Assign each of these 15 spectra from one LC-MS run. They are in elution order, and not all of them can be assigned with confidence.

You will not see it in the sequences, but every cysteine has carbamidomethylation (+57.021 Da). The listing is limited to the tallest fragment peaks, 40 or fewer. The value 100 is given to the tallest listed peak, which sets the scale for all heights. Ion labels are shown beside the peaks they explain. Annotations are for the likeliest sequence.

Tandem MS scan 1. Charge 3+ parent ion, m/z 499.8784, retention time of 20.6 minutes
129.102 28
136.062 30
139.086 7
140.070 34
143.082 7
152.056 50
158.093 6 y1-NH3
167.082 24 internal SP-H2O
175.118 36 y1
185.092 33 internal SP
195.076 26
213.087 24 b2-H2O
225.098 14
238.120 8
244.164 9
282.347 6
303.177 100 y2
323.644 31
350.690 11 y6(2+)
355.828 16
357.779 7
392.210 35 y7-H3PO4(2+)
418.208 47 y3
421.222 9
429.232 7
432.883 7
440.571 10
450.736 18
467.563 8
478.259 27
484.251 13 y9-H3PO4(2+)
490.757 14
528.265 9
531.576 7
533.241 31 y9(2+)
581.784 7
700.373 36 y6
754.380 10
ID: ETDSPST[Phospho]PGKDQR
Reliability: 90%
Alternative assignments: ETDSPS[Phospho]TPGKDQR 5%
Localization is not certain.

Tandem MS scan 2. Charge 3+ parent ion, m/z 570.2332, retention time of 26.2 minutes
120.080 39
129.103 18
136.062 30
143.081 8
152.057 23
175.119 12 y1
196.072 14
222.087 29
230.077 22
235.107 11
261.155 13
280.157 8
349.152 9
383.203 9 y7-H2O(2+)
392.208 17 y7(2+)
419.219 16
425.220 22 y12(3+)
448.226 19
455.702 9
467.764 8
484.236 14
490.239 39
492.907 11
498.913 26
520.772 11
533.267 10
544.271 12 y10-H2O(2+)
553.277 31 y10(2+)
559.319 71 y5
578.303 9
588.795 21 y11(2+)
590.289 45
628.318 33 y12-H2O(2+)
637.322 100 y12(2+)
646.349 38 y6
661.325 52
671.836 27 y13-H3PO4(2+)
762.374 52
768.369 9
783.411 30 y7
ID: S[Phospho]TS[Phospho]PAGQHHSPISSR
Reliability: 65%
Alternative assignments: ST[Phospho]S[Phospho]PAGQHHSPISSR 30%
Localization is not certain.

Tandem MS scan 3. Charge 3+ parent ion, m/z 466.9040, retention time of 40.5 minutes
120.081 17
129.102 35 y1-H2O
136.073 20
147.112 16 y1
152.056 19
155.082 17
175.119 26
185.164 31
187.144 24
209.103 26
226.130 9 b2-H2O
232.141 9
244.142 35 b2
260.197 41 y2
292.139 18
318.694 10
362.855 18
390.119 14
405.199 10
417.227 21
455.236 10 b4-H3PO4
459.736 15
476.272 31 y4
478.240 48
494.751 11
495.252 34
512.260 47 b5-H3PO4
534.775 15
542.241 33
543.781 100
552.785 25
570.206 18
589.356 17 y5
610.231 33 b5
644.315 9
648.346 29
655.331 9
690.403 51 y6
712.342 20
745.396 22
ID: RST[Phospho]QGVTLTDLK
Reliability: 55%
Alternative assignments: RS[Phospho]TQGVTLTDLK 45%
Localization is not certain.

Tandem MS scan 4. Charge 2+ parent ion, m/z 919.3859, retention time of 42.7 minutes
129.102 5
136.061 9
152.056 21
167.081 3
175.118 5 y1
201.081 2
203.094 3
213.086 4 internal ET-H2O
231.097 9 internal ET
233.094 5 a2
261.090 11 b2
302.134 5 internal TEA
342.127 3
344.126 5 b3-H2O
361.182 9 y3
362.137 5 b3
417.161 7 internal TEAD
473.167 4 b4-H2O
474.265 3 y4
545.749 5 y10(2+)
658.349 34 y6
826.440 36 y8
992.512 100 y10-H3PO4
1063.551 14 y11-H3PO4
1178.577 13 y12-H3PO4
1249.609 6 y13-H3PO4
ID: METEADAPS[Phospho]PAPSLGER
Reliability: 99%

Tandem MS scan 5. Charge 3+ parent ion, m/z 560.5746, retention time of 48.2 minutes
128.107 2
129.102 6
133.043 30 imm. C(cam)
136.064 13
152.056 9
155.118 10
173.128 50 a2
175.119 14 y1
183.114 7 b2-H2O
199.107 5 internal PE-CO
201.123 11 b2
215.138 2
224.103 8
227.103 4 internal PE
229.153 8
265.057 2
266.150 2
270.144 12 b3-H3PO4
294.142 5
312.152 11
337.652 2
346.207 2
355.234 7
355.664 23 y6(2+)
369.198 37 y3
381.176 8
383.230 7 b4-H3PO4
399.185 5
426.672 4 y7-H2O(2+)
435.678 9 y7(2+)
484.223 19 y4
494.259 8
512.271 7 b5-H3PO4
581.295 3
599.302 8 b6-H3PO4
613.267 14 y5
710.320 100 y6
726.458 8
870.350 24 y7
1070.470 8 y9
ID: SLS[Phospho]IESLCPEDGHR
Reliability: 80%
Alternative assignments: S[Phospho]LSIESLCPEDGHR 20%
Localization is not certain.

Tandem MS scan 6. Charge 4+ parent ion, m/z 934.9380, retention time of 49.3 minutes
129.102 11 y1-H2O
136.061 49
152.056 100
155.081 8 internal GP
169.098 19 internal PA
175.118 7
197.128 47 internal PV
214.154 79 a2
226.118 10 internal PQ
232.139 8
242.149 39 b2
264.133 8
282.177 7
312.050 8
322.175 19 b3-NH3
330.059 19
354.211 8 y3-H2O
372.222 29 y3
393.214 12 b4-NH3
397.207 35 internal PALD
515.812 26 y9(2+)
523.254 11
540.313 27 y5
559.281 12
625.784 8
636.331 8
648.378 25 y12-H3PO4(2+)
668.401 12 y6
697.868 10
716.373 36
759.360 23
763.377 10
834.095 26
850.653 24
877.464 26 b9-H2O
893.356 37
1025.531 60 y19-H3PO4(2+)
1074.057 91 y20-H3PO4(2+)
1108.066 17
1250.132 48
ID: QLPALDGSLM[Oxidation]GPES[Phospho]PPAQEEEAPVS[Phospho]PHKKPAPQK
Reliability: 55%

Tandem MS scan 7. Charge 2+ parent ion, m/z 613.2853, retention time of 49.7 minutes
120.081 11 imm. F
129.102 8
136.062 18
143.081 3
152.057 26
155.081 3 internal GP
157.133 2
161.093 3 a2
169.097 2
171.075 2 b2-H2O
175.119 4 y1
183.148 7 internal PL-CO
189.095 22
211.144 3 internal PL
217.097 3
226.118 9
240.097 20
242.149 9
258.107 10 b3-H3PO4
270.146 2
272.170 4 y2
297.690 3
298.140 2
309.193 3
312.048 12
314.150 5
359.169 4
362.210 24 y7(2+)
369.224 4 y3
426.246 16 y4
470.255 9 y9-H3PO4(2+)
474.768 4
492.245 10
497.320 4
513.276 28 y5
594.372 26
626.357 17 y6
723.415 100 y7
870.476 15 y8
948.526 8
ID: STS[Phospho]FPLSGPPR
Reliability: 60%
Alternative assignments: ST[Phospho]SFPLSGPPR 20%; S[Phospho]TSFPLSGPPR 15%
Localization is not certain.

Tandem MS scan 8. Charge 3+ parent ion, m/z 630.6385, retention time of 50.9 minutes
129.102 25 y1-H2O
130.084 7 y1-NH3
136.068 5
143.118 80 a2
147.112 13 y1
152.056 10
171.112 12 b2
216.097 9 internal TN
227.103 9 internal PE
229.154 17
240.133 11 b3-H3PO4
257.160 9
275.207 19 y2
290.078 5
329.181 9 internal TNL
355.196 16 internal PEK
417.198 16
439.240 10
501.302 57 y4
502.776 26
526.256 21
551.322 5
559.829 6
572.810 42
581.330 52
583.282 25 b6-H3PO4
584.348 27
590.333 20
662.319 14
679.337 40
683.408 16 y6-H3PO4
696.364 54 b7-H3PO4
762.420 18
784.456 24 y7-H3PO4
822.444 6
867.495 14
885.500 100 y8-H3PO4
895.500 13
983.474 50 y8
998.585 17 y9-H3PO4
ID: GIS[Phospho]QTNLITTVT[Phospho]PEKK
Reliability: 75%
Alternative assignments: GISQT[Phospho]NLITTVT[Phospho]PEKK 25%
Localization is not certain.

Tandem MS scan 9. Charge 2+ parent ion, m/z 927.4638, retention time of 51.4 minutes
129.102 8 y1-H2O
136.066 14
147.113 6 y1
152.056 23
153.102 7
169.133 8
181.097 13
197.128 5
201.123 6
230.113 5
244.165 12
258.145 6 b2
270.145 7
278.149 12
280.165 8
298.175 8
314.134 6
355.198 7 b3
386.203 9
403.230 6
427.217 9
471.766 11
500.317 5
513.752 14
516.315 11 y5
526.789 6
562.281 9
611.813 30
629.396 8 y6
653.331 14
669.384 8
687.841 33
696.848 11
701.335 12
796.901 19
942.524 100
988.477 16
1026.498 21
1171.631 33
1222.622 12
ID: KEPVVGGT[Phospho]LS[Phospho]PLALANK
Reliability: 85%

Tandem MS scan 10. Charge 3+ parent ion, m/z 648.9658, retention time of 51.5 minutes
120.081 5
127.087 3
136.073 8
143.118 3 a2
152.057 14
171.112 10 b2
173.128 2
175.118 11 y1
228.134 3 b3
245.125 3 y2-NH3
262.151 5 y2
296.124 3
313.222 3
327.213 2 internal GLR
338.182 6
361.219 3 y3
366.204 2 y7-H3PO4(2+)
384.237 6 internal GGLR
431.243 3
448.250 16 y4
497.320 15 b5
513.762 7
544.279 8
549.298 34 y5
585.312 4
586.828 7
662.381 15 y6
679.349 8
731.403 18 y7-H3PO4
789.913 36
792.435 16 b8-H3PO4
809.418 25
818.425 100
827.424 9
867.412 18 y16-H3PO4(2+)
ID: LGGLRPES[Phospho]PES[Phospho]LTSVSR
Reliability: 99%

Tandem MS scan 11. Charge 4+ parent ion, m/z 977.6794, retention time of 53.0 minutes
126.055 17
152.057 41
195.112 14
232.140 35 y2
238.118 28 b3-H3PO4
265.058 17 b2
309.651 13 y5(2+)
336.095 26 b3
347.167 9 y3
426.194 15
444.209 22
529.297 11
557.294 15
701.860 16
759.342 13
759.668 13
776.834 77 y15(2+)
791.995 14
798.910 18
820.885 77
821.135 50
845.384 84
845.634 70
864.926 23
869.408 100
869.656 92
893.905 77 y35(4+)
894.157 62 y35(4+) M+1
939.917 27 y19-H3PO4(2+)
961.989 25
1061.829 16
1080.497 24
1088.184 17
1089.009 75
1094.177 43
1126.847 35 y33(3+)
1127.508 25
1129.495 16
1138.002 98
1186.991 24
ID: S[Phospho]PAPPPPAVFPAARPEPGDGLSS[Phospho]PAGGSYETGDRDDGR
Reliability: 45%
Alternative assignments: S[Phospho]PAPPPPAVFPAARPEPGDGLS[Phospho]SPAGGSYETGDRDDGR 10%
Localization is not certain.

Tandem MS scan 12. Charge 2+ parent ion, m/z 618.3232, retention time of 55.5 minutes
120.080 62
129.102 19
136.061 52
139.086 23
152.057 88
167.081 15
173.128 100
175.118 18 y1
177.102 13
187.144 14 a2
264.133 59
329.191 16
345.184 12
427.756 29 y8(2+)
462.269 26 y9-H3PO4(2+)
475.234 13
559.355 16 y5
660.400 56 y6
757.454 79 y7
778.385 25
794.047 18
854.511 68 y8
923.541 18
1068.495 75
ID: TIS[Phospho]PPTLGTLR
Reliability: 98%

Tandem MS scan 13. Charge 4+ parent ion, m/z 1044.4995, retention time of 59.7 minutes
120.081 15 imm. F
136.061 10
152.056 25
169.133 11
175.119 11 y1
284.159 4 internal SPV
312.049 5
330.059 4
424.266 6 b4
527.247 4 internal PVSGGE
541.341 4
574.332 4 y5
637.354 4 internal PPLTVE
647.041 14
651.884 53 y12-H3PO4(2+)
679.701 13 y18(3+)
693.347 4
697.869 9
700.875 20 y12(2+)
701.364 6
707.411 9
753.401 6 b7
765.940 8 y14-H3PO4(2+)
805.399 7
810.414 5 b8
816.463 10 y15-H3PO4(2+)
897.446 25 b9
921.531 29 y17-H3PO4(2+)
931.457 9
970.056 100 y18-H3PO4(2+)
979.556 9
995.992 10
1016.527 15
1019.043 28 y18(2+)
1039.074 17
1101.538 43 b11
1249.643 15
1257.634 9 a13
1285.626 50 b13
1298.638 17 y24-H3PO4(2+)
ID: RGPLSQNGSFGPSPVSGGECS[Phospho]PPLTVEPPVRPLS[Phospho]ATLNR
Reliability: 45%
Alternative assignments: RGPLSQNGSFGPSPVSGGECS[Phospho]PPLTVEPPVRPLSAT[Phospho]LNR 30%; RGPLSQNGSFGPSPVS[Phospho]GGECSPPLTVEPPVRPLS[Phospho]ATLNR 10%; RGPLSQNGSFGPSPVS[Phospho]GGECSPPLTVEPPVRPLSAT[Phospho]LNR 5%
Localization is not certain.

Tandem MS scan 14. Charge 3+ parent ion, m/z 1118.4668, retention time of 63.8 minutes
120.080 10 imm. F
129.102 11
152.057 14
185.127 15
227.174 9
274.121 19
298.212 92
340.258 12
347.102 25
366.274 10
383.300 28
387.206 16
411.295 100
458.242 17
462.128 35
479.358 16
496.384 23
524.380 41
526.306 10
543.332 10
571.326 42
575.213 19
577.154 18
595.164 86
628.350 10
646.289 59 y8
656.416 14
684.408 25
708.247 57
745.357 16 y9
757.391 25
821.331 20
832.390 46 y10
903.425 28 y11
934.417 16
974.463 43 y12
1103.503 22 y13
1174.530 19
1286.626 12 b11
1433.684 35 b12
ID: KVPVQEIDDDFFPS[Phospho]S[Phospho]GEEAEAASVGEGGGGGR
Reliability: 90%

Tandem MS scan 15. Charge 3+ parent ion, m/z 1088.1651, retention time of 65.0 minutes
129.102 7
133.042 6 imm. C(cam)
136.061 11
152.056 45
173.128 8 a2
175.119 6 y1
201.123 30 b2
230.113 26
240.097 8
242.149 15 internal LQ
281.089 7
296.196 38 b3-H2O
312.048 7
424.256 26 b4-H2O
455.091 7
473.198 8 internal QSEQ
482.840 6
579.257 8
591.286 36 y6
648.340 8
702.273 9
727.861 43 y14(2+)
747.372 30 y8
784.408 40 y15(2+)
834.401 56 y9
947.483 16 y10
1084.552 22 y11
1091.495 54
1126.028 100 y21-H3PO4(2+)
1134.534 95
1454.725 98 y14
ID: SLLQSEQQPS[Phospho]WTDDLPLCHLSGVGSASNR
Reliability: 60%
Alternative assignments: SLLQSEQQPSWT[Phospho]DDLPLCHLSGVGSASNR 25%
Localization is not certain.

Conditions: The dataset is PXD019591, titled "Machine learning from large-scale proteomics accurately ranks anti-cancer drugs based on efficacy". This sample is of Homo sapiens origin. Recorded for this sample: material: cancer cell line. Digestion of the proteins employed trypsin. These spectra were measured on Q Exactive Plus.